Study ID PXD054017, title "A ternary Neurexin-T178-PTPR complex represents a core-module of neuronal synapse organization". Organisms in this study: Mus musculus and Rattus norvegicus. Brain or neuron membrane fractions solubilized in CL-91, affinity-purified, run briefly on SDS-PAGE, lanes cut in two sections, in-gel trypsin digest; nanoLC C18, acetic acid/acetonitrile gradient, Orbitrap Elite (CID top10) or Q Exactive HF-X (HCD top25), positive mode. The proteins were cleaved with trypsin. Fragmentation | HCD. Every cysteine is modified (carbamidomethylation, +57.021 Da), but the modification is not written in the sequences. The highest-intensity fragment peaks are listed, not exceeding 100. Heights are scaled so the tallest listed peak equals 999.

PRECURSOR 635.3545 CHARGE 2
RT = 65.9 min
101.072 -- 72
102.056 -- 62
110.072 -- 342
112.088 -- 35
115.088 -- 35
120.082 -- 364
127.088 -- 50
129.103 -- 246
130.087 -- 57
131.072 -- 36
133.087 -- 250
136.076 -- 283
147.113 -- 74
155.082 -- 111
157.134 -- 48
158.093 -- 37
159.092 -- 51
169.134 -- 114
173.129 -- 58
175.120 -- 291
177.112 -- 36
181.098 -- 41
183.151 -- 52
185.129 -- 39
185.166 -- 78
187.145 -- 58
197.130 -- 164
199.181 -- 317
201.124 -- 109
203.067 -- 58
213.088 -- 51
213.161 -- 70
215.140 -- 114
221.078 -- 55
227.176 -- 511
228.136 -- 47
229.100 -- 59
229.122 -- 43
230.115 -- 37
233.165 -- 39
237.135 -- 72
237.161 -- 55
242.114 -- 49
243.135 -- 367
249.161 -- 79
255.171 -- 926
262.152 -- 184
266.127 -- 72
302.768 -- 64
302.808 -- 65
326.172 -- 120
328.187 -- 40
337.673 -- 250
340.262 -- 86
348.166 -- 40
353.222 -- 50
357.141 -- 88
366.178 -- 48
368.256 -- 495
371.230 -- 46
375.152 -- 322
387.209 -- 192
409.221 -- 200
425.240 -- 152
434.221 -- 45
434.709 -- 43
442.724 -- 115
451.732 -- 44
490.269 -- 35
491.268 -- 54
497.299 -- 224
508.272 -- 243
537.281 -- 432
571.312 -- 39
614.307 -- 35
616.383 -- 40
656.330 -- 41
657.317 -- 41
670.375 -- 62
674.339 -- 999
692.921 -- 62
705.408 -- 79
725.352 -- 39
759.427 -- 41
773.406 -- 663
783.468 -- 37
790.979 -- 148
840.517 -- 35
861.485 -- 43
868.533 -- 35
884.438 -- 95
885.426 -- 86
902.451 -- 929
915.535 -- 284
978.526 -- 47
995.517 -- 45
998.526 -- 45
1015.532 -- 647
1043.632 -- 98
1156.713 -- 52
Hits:
1. [Formyl]-LILEVHQFSR | probable
Mass error: +5.3 ppm
Explained intensity: 64%
Bond coverage: 8 of 9
Marked peaks: immonium Q = 101.07, immonium E = 102.06, immonium H = 110.07, immonium R-NH3 = 112.09, immonium F = 120.08, y_1-NH3 = 158.09, y_1 = 175.12, internal LE-CO = 215.14, a_2 = 227.18, internal VH = 237.14, b_2-H2O = 237.16, internal LE = 243.14, b_2 = 255.17, y_2 = 262.15, internal HQ = 266.13, y_5++ = 337.67, a_3 = 340.26, internal EVH-H2O = 348.17, internal EVH = 366.18, b_3 = 368.26, y_6++ = 387.21, y_3 = 409.22, y_7-H2O++ = 442.72, y_7++ = 451.73, b_4 = 497.30, y_8++ = 508.27, y_4 = 537.28, y_5-H2O = 656.33, y_5-NH3 = 657.32, y_5 = 674.34, y_6 = 773.41, b_7 = 861.49, y_7-H2O = 884.44, y_7-NH3 = 885.43, y_7 = 902.45, y_8 = 1015.53